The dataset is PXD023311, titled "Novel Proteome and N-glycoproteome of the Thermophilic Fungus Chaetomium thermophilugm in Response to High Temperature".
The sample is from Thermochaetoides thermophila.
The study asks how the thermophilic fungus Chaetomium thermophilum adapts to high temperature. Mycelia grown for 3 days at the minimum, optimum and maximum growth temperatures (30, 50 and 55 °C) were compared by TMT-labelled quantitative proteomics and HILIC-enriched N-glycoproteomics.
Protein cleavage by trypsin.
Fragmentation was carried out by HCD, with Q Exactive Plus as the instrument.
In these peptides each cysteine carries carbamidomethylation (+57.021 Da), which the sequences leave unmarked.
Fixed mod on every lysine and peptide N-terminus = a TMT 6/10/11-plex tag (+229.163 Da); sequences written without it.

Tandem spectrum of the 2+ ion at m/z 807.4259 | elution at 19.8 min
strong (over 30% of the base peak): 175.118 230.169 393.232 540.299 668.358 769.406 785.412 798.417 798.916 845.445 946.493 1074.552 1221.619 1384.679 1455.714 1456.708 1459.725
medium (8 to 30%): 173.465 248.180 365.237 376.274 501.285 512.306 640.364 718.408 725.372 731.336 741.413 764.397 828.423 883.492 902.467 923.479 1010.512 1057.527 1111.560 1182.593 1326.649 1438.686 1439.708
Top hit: YFQTPGSTASGLR 99%
PTMs: only the fixed ones; Theoretical neutral mass: 1612.8412 Da; Error: -2.5 ppm; Intensity explained: 66%; Backbone bonds with an ion: 10 of 12; Organism: Chaetomium thermophilum; Order not fixed by the main ion series: P5-G6, S10-G11
Peak labels: 175.118: y1; 845.445: y9; 946.493: y10; 1074.552: y11; 1221.619: y12; 393.232: b1; 540.299: b2; 668.358: b3; 769.406: b4; 923.479: b6; 1010.512: b7; 1111.560: b8; 1182.593: b9; 1326.649: b11; 828.423: y9-17; 1057.527: y11-17; 365.237: a1; 512.306: a2; 640.364: a3; 741.413: a4; 798.417: p-18(2+); 798.916: p-17(2+); 230.169: whole tag